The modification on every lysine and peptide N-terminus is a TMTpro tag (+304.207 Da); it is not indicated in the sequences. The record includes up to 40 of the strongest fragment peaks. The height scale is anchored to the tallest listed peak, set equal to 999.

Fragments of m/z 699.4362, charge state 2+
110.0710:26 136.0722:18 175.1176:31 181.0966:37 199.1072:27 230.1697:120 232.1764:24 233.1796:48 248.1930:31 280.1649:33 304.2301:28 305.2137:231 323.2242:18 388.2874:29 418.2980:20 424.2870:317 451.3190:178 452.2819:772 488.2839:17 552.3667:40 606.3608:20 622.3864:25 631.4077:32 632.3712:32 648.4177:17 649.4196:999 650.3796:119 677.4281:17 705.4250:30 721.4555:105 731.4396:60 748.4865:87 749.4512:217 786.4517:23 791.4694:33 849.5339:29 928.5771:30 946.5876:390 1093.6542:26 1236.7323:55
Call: FPTVPTK
How sure: confident, 99%
Molecular formula: C54[13C]14H110N10[15N]4O16; Monoisotopic mass: 1396.8575 Da; Explained intensity: 85%; Backbone bonds with an ion: 6 of 6; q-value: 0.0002; Protein: Myomesin-1 (Myom1, Q62234); Protein positions: 1223-1229; Precursor neutral mass: 1396.858 Da
Peak identities:
110.0710 26 n/a
136.0722 18 n/a
175.1176 31 n/a
181.0966 37 internal PT-H2O
199.1072 27 internal PT
230.1697 120 n/a
232.1764 24 n/a
233.1796 48 n/a
248.1930 31 n/a
280.1649 33 n/a
304.2301 28 n/a
305.2137 231 tag ion
323.2242 18 n/a
388.2874 29 n/a
418.2980 20 n/a
424.2870 317 a1
451.3190 178 y1
452.2819 772 b1
488.2839 17 n/a
552.3667 40 y2
606.3608 20 n/a
622.3864 25 a3
631.4077 32 y3-H2O
632.3712 32 b3-H2O
648.4177 17 n/a
649.4196 999 y3
650.3796 119 b3
677.4281 17 n/a
705.4250 30 n/a
721.4555 105 a4
731.4396 60 b4-H2O
748.4865 87 y4
749.4512 217 b4
786.4517 23 n/a
791.4694 33 n/a
849.5339 29 y5
928.5771 30 y6-H2O
946.5876 390 y6
1093.6542 26 n/a
1236.7323 55 n/a

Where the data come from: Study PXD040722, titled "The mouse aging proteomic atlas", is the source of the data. Sample organism: Mus musculus. Experimental condition: strain: C57BL/6J; genotype: wild type; mixed in run: ages 6, 15, 24 and 30 months. Digestion: trypsin. Mass spectrometer used: Orbitrap Fusion Lumos.